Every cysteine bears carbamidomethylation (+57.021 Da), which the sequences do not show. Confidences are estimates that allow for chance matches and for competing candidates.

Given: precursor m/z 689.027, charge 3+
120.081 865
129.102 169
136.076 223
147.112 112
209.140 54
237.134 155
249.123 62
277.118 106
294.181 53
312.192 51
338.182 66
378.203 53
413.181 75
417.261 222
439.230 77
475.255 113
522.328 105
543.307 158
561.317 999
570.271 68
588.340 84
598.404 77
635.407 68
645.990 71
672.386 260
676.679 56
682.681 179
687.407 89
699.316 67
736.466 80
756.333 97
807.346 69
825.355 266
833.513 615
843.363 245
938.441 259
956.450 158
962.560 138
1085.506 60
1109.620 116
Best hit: VHTTMEGSLFEPTLYLVK
Reliability: 0.99
Modifications: none
Elemental formula: C95H149N21O28S
Calculated monoisotopic mass: 2064.0602 Da
Bond coverage: 14 of 17
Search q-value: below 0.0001
Source protein: Coatomer subunit zeta (LOC113504085, A0A7E5WMK6)
Protein positions: 2-19
Organism: Trichoplusia ni
Peak labels:
120.081 865 imm(F)
129.102 169 y1-H2O
136.076 223 imm(Y)
147.112 112 y1
209.140 54 a2
237.134 155 b2
249.123 62 internal FE-CO
277.118 106 internal FE
294.181 53 internal PTL-H2O
312.192 51 internal PTL
338.182 66 b3
378.203 53 internal TLY
413.181 75 b8-H2O++
417.261 222 y7++
439.230 77 b4
475.255 113 internal PTLY
522.328 105 y4
543.307 158 unassigned
561.317 999 unassigned
570.271 68 b5
588.340 84 internal PTLYL
598.404 77 unassigned
635.407 68 y5
645.990 71 unassigned
672.386 260 unassigned
676.679 56 unassigned
682.681 179 unassigned
687.407 89 internal PTLYLV
699.316 67 b6
736.466 80 y6
756.333 97 b7
807.346 69 unassigned
825.355 266 b8-H2O
833.513 615 y7
843.363 245 b8
938.441 259 b9-H2O
956.450 158 b9
962.560 138 y8
1085.506 60 b10-H2O
1109.620 116 y9

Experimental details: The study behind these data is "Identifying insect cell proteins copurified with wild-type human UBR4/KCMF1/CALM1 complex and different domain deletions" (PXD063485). Source organism: Trichoplusia ni. Protease for the digest: trypsin. The measurements used Orbitrap Exploris 480 as the mass spectrometer and HCD for fragmentation.